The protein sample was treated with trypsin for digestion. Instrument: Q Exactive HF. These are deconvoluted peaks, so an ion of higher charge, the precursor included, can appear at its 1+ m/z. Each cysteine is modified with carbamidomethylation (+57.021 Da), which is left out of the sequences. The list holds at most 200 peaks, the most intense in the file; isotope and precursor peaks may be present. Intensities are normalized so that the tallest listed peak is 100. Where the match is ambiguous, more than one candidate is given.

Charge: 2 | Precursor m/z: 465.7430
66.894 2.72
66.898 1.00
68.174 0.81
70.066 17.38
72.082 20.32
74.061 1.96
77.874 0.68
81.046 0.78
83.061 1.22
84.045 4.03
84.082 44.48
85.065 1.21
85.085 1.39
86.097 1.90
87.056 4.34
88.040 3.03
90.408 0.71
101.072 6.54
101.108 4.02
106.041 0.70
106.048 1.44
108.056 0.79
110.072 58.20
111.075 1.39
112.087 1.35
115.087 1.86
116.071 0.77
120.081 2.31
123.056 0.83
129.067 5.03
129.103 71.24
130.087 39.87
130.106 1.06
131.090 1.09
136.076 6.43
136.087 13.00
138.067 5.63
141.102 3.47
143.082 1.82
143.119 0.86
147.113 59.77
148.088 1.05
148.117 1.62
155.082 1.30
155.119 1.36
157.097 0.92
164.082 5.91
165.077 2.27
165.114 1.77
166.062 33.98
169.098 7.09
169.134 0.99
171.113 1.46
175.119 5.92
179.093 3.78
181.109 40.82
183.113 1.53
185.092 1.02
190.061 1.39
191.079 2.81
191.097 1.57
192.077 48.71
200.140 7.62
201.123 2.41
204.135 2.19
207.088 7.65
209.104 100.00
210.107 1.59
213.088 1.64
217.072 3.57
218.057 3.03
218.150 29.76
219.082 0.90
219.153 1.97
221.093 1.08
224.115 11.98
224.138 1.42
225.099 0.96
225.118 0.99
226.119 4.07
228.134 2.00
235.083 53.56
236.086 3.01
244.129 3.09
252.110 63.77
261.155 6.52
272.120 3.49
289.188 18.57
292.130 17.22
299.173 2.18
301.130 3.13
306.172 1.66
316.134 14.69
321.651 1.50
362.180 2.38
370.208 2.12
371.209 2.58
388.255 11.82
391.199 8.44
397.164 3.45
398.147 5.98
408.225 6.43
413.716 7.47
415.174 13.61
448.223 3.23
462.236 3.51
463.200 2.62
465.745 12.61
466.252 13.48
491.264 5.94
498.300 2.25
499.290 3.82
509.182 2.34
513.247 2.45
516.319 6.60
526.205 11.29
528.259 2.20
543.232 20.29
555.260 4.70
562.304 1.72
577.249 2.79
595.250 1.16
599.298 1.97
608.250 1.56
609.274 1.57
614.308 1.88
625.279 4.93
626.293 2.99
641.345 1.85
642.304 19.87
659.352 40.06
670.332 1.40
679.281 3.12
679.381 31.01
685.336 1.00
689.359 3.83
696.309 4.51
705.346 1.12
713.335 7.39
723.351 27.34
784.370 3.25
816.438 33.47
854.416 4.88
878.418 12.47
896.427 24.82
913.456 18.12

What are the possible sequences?
NHYQVAAK (confidence 99%)

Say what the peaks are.
72.082: imm V, 84.045: imm Q-NH3, 84.082: imm K-NH3, 85.085: imm K-NH3 M+1, 87.056: a1, 101.072: imm Q, 101.108: imm K, 110.072: imm H, 111.075: imm H M+1, 115.087: AA-CO internal, 129.103: y1-H2O, 130.087: y1-NH3, 130.106: y1-H2O M+1, 131.090: y1-NH3 M+1, 136.076: imm Y, 143.082: AA internal, 143.119: VA-CO internal, 147.113: y1, 148.117: y1 M+1, 171.113: VA internal, 200.140: y2-H2O, 201.123: y2-NH3, 218.150: y2, 219.153: y2 M+1, 224.115: a2, 225.118: a2 M+1, 228.134: QV internal, 235.083: b2-NH3, 236.086: b2-NH3 M+1, 252.110: b2, 272.120: b4^2, 289.188: y3, 292.130: YQ internal, 299.173: QVA internal, 301.130: HY internal, 321.651: b5^2, 370.208: QVAA internal, 388.255: y4, 391.199: YQV internal, 397.164: b3-H2O, 398.147: b3-NH3, 415.174: b3, 462.236: YQVA internal, 465.745: prec^2, 499.290: y5-NH3, 516.319: y5, 526.205: b4-NH3, 528.259: HYQV internal, 543.232: b4, 614.308: a5, 625.279: b5-NH3, 642.304: b5, 679.381: y6, 696.309: b6-NH3, 713.335: b6, 784.370: b7, 816.438: y7

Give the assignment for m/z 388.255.
Identity of m/z 388.255: y4 - the last 4 residues (VAAK), charge 1+.

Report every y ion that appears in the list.
y1, y2, y3, y4, y5, y6 and y7.